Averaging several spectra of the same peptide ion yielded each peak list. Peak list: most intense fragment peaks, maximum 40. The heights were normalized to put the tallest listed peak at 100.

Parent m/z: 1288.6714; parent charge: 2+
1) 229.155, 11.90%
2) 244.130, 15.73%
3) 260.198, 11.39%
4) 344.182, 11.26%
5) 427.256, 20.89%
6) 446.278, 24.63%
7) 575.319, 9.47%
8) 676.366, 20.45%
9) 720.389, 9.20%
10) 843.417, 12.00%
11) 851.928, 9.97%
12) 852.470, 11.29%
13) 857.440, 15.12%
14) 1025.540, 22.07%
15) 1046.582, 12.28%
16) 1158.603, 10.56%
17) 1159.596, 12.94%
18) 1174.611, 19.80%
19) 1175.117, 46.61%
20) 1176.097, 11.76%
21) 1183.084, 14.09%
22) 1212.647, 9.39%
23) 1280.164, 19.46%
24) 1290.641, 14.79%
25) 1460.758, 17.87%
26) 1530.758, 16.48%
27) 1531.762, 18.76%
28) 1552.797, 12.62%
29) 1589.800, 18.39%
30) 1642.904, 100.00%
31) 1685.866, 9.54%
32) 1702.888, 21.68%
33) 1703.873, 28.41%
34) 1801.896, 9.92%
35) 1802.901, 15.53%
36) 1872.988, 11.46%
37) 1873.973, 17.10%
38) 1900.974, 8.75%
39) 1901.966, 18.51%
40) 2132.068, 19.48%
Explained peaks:
ion	m/z
y(2)	260.198
y(3)	446.278
y(4)	575.319
y(5)	676.366
y(9)	1046.582
y(21)^2+	1174.611
b(9)	1025.540
b(14)	1530.758
b(16)^2+	851.928
b(17)	1801.896
b(18)	1900.974
b(16)-NH3^2+	843.417
a(18)	1872.988
prec-NH3^2+	1280.164
y(21)^2+ 13C	1175.117
b(14) 13C	1531.762
b(17) 13C	1802.901
a(18) 13C	1873.973
b(18) 13C	1901.966
Top candidate: LDLQNGRIDSVFGDTAVVTEWLK
Posterior probability: 0.90
Residues whose order the peaks leave open: L1-D2, L3-D9, S10-D14, T15-A16, L22-K23

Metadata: This sample is of Escherichia coli origin. Fragmentation used: HCD.